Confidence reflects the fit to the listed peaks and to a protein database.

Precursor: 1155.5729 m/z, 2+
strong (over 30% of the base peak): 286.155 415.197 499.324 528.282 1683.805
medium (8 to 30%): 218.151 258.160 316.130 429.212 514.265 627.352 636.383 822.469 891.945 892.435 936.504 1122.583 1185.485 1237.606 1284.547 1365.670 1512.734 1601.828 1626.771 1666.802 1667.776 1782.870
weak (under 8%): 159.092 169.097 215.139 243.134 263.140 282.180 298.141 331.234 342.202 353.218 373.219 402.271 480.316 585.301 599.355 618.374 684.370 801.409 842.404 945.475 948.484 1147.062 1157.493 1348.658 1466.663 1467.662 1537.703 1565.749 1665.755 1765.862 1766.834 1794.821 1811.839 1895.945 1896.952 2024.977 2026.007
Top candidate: VWEIVGNFQDWNWHPAIAK [secure]
Mods: none; Molecular formula: C111H152N28O27; Mass error: -3.0 ppm; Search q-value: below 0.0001; Source protein: SRPBCC family protein (EHO51_04230, A0A3G8M9A3); Precursor neutral mass: 2309.131 Da
Identified fragments:
159.09,imm. W
169.10,int. PA
215.14,int. EI-CO
218.15,y2
243.13,int. EI
258.16,a2
282.18,int. PAI
286.16,b2
316.13,int. WE
331.23,y3
342.20,int. EIV
353.22,int. PAIA
402.27,y4
415.20,b3
429.21,int. WEI
499.32,y5
528.28,b4
599.36,a5
627.35,b5
636.38,y6
684.37,b6
822.47,y7
842.40,y14++
891.95,y15++
936.50,y8
945.48,b8
948.48,y16++
1122.58,y9
1147.06,precursor-NH3++
1237.61,y10
1365.67,y11
1512.73,y12
1626.77,y13
1683.81,y14
1765.86,y15-NH3
1782.87,y15
1794.82,b14-NH3
1811.84,b14
1895.95,y16
1896.95,y16 M+1
2024.98,y17

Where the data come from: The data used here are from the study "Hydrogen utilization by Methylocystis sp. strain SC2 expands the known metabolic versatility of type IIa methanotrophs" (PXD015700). The sample was sourced from Methylocystis hydrogenophila. Sample details: strain: SC2; material: cells. Proteolysis was carried out with trypsin. Data were collected on Q Exactive.